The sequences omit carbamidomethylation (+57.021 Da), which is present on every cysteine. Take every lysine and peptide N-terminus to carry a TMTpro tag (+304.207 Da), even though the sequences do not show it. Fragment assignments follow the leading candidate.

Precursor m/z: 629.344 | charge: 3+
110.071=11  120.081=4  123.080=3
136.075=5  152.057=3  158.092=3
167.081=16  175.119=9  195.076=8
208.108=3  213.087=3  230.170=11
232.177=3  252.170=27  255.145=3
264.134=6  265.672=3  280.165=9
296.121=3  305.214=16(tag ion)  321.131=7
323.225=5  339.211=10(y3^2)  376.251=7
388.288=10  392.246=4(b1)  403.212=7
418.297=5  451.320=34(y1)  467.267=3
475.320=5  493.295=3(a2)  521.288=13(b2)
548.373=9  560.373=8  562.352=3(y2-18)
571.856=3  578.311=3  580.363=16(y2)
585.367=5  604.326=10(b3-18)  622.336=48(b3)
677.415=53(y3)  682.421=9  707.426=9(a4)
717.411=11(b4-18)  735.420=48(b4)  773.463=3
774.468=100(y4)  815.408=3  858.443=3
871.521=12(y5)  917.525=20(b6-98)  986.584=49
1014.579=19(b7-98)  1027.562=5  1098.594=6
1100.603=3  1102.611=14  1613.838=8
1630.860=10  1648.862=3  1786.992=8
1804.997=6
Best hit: SETILS(+79.97)PPPEK (secure)
PTMs: phosphorylation on S6
Monoisotopic mass: 1885.0095 Da
Bond coverage: 9 of 10
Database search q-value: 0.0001
Source protein: Core histone macro-H2A.2 (Macroh2a2, Q8CCK0)
Residues: 124-134
Precursor neutral mass: 1885.010 Da

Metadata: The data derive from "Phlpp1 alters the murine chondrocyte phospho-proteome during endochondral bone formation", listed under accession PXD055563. The specimen is from Mus musculus. Recorded for this sample: material: chondrocytes; extract: phosphopeptide enriched (Fe-NTA); fraction: 05. The digesting enzyme was trypsin. Instrument for these spectra: Orbitrap Fusion Lumos.